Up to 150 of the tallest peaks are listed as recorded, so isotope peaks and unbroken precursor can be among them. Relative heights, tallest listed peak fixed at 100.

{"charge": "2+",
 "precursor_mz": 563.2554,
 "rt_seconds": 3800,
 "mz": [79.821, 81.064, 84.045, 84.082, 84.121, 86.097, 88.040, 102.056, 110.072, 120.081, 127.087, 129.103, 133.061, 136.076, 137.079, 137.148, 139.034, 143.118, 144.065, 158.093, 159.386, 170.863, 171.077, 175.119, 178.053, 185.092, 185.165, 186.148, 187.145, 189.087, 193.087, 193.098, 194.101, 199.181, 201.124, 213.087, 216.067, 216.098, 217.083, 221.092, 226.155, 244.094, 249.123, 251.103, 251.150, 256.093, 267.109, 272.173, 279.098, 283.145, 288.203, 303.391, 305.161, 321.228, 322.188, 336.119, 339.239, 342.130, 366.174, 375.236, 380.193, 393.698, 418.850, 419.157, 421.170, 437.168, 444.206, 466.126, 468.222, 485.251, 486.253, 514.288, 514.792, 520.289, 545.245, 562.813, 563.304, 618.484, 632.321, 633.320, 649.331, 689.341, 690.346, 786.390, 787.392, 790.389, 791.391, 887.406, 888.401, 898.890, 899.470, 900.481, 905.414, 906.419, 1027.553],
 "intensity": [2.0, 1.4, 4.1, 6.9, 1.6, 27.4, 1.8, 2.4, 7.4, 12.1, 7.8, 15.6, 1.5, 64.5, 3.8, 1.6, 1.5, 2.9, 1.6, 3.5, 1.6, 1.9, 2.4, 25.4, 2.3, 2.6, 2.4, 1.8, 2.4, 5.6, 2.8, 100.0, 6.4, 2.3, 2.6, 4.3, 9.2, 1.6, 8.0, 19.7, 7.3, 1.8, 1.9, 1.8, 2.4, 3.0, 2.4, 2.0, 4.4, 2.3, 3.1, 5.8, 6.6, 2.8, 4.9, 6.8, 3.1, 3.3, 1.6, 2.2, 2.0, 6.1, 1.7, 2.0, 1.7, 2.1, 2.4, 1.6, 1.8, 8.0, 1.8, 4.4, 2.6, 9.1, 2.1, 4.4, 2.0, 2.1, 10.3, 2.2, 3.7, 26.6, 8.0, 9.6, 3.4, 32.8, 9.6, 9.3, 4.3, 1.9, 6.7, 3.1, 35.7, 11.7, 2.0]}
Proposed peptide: GYDTGFYFR (99%)
PTMs: none | Formula: C54H68N12O15 | Calculated mass: 1124.4927 Da | Error: +3.1 ppm | Matched intensity: 65% | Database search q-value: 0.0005 | Neutral mass: 1124.496 Da
Assigned peaks: 175.119 is y1, 322.188 is y2, 485.251 is y3, 632.321 is y4, 689.341 is y5, 790.389 is y6, 905.414 is y7, 221.092 is b2, 336.119 is b3, 437.168 is b4, 158.093 is y1-NH3, 305.161 is y2-NH3, 468.222 is y3-NH3, 887.406 is y7-H2O, 444.206 is y7-H2O++, 419.157 is b4-H2O, 193.098 is a2, 189.087 is int. DT-CO, 217.083 is int. DT, 251.103 is int. YD-CO, 279.098 is int. YD, 421.170 is int. DTGF, 88.040 is immonium D, 120.081 is immonium F, 136.076 is immonium Y, 137.079 is immonium Y 13C, 194.101 is a2 13C, 486.253 is y3 13C, 633.320 is y4 13C, 690.346 is y5 13C, 791.391 is y6 13C, 888.401 is y7-H2O 13C, 906.419 is y7 13C

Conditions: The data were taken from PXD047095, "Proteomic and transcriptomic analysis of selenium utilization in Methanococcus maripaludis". Taxonomy: Methanococcus maripaludis. The study asks which genes and proteins of the methanogenic archaeon Methanococcus maripaludis respond to selenium supply. Five replicate cultures grown with selenite (culture 0) were serially passaged eight times in selenium-free medium (cultures 1 to 8), and the proteome and transcriptome of selenium-adequate and selenium-depleted cells were compared. Selenium sources and putative transporter mutants were further tested with a reporter strain. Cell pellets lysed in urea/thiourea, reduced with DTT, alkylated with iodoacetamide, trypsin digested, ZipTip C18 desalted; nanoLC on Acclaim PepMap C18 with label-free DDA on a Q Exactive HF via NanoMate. Digestion was done with trypsin. Fragmentation technique: HCD.